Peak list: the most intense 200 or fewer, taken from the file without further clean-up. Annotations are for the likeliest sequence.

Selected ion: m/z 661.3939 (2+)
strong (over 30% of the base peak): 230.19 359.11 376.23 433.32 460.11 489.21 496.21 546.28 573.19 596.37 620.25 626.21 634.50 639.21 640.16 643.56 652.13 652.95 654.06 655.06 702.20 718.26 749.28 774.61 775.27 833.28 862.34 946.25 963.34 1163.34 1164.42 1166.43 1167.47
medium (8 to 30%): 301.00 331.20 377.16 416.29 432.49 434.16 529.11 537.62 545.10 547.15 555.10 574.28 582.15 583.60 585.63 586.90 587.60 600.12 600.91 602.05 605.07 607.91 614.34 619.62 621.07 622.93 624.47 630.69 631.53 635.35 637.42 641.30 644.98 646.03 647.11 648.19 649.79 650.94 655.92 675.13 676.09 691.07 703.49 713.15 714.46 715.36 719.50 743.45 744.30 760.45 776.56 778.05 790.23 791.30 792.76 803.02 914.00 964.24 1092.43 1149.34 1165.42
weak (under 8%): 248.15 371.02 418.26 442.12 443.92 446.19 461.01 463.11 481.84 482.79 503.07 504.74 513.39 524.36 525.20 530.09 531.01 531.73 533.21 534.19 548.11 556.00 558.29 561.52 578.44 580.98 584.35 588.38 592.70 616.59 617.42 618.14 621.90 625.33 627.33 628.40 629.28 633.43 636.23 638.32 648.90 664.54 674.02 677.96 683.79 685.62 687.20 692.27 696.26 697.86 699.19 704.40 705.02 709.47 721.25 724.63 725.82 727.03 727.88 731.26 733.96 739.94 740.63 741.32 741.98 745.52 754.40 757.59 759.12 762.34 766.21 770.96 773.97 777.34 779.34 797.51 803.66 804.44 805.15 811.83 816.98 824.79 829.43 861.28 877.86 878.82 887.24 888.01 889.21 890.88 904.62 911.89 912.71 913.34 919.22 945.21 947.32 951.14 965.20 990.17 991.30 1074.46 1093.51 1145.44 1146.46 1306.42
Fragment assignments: 376.23 [y1], 489.21 [y2], 620.25 [y3], 749.28 [y4], 862.34 [y5], 963.34 [y6], 359.11 [b1], 460.11 [b2], 573.19 [b3], 702.20 [b4], 833.28 [b5], 946.25 [b6], 731.26 [y4-18], 442.12 [b2-18], 555.10 [b3-18], 652.13 [parent-18^2], 377.16 [y1 13C], 461.01 [b2 13C], 556.00 [b3-18 13C], 574.28 [b3 13C], 621.07 [y3 13C], 947.32 [b6 13C], 964.24 [y6 13C]
Leading candidate: (tmt)-ETIEMLK(tmt)
Probability: 0.98
Runners-up: n/a
Modifications: a TMT 6/10/11-plex tag on the N-terminus and a TMT 6/10/11-plex tag on K7
Chemical formula: C53[13C]8H106N10[15N]2O17S
Theoretical neutral mass: 1320.7729 Da
Precursor mass error: +0.3 ppm
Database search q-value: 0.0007

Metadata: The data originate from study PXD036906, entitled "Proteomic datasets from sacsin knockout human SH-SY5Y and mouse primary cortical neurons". The sample analysed here came from Mus musculus. Cleaved with trypsin. The technique used to fragment the peptides was CID. Fragments were measured at unit resolution, so match them within 0.5 m/z.